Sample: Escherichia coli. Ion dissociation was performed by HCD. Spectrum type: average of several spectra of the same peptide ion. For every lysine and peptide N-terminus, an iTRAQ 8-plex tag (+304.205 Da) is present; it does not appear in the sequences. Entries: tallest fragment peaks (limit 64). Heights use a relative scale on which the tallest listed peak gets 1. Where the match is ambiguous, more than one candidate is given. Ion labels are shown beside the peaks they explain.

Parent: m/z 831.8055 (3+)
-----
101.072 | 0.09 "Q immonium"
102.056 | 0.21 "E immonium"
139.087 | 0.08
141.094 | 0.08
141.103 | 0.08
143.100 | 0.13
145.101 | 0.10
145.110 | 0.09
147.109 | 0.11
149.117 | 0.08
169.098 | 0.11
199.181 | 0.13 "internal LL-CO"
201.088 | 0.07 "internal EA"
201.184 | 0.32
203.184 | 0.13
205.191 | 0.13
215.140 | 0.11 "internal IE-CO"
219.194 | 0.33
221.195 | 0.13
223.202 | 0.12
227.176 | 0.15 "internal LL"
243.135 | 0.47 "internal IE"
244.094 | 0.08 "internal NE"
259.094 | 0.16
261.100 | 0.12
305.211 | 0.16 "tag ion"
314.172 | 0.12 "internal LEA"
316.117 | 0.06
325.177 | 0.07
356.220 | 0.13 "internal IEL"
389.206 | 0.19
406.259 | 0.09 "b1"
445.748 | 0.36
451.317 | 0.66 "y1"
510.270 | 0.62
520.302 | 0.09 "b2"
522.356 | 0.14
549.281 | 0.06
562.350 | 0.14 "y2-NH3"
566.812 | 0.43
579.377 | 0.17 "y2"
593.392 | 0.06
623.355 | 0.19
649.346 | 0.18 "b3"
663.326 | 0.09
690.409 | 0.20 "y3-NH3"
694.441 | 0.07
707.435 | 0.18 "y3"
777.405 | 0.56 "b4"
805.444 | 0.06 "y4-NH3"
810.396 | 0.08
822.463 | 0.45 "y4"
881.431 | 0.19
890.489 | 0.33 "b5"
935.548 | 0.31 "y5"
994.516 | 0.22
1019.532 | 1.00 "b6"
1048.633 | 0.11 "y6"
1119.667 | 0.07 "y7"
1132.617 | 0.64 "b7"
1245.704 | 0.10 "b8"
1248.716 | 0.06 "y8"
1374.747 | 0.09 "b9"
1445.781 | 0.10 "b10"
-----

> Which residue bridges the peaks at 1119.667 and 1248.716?
gap=129.049; residue=glutamate (E); residue mass=129.043

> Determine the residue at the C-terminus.
That is lysine (K).

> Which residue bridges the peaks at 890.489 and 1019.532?
The interval measures 129.043 and matches glutamate (E), residue mass 129.043.

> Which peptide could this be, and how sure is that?
TNEQIELLEALLDQQK - secure

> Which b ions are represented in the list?
b1, b2, b3, b4, b5, b6, b7, b8, b9 and b10.

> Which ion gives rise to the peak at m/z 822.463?
Ion y4 is the peak at m/z 822.463: the last 4 residues (DQQK), charge 1+.